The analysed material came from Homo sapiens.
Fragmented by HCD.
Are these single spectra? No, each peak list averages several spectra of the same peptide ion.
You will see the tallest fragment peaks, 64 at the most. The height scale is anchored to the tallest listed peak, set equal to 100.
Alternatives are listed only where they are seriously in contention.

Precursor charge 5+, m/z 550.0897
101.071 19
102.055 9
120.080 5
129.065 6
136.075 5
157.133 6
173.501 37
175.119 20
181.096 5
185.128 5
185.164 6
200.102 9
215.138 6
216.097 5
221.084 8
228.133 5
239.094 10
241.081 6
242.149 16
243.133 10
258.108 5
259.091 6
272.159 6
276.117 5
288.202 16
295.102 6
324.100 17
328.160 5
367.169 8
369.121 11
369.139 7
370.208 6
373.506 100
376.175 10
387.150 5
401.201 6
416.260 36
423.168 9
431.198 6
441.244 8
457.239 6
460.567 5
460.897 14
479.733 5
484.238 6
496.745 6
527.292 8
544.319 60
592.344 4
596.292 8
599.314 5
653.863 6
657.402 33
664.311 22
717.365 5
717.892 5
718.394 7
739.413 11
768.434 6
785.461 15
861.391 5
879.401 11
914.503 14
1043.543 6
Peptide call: YC(cam)VQLSQIQAQISALEEQLQQIR
Conf.: firm
Molecular formula: C118H196N34O39S; Explained intensity: 48%; Bond coverage: 12 of 22; From protein: Keratin, type I cytoskeletal 10 (KRT10, P13645); Location: 400-422; Taxon: Homo sapiens
Assignments:
175.119: y(1)
288.202: y(2)
416.260: y(3)
544.319: y(4)
657.402: y(5)
785.461: y(6)
914.503: y(7)
1043.543: y(8)
324.100: b(2)
423.168: b(3)
664.311: b(5)
879.401: b(7)
527.292: y(4)-NH3
768.434: y(6)-NH3
861.391: b(7)-H2O
272.159: int(ISA)
328.160: int(QAQ)
369.139: int(EEQ-H2O)
370.208: int(QIQ)
387.150: int(EEQ)
401.201: int(SALE)
441.244: int(QIQA)
457.239: int(QLSQ)
101.071: immonium Q
102.055: immonium E
136.075: immonium Y